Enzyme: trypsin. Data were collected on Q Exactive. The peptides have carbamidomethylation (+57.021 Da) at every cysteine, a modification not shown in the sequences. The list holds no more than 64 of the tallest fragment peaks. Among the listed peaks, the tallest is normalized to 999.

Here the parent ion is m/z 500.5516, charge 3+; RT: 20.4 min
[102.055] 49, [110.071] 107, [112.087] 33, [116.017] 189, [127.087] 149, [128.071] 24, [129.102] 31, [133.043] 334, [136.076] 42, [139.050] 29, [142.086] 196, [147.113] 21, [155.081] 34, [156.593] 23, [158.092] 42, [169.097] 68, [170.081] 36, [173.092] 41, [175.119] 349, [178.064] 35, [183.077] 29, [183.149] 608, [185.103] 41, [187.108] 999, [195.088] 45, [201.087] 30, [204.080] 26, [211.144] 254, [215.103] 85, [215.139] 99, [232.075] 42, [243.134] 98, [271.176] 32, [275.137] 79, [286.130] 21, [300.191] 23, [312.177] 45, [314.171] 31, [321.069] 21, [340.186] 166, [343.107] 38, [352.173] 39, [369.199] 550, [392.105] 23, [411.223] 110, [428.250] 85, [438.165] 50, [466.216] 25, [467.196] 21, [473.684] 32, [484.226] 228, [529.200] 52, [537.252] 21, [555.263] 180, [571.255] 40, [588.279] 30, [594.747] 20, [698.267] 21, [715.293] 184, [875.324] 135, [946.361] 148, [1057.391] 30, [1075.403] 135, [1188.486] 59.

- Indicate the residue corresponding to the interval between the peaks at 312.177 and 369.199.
  Measured gap 57.022 versus residue mass 57.021: a match to glycine (G).

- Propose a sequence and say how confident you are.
  DVPLEACCADGHR (confidence 0.99)

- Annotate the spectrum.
  102.06  E immonium
110.07  H immonium
112.09  R-NH3 immonium
133.04  C(cam) immonium
156.59  y2++
158.09  y1-NH3
173.09  int. EA-CO
175.12  y1
183.08  int. EA-H2O
183.15  int. PL-CO
185.10  y3++
187.11  a2
195.09  int. GH
201.09  int. EA
204.08  int. AC-CO
211.14  int. PL
215.10  b2
215.14  int. LE-CO
232.08  int. AC
243.13  int. LE
312.18  y2
314.17  int. LEA
321.07  int. CC
340.19  int. PLE
352.17  y3-NH3
369.20  y3
392.11  int. ACC
411.22  int. PLEA
438.17  y7++
466.22  y4-H2O
467.20  y4-NH3
473.68  y8++
484.23  y4
529.20  y9-H2O++
537.25  y5-H2O
555.26  y5
571.26  int. PLEAC
594.75  y10++
698.27  y6-NH3
715.29  y6
875.32  y7
946.36  y8
1057.39  y9-H2O
1075.40  y9

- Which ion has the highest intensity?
  The peak at m/z 187.108 is assigned to a2, which represents the first 2 residues (DV), charge 1+, minus CO.

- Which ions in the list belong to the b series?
  b2.